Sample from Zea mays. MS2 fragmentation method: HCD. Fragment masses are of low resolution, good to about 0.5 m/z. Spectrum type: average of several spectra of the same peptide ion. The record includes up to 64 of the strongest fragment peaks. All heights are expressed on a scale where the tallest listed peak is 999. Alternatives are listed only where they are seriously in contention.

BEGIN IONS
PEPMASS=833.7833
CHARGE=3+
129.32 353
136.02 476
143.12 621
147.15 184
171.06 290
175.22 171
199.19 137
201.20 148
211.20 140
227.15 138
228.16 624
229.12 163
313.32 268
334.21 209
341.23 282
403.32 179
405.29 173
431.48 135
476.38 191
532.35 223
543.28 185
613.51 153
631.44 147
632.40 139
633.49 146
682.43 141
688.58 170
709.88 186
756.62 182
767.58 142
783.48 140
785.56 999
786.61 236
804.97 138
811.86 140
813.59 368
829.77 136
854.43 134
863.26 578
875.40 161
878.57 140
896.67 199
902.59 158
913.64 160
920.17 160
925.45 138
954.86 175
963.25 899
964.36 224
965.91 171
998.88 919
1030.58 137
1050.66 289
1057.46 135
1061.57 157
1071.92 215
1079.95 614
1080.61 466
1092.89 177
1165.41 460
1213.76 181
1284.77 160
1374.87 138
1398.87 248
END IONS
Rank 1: AVGLYASLVNINAYHQPGVEAGKK (confident, 99%)
Modifications: none | Monoisotopic mass: 2498.3282 Da | Explained intensity: 59% | Backbone bonds with an ion: 19 of 23 | Residues whose order the peaks leave open: A1-V2, S7-L8, A21-K23
Assigned peaks:
136.02  imm Y
143.12  a2
147.15  y1
171.06  b2
228.16  b3
341.23  b4
403.32  y4
532.35  y5
613.51  y17^3 or y6-H2O
631.44  y6
688.58  y7
756.62  y14^2
785.56  y8
786.61  y8 13C
813.59  y15^2
863.26  y16^2
913.64  y9
963.25  y18^2
998.88  y19^2
1050.66  y10
1079.95  y20^2
1165.41  y22^2
1213.76  y11
1284.77  y12
1398.87  y13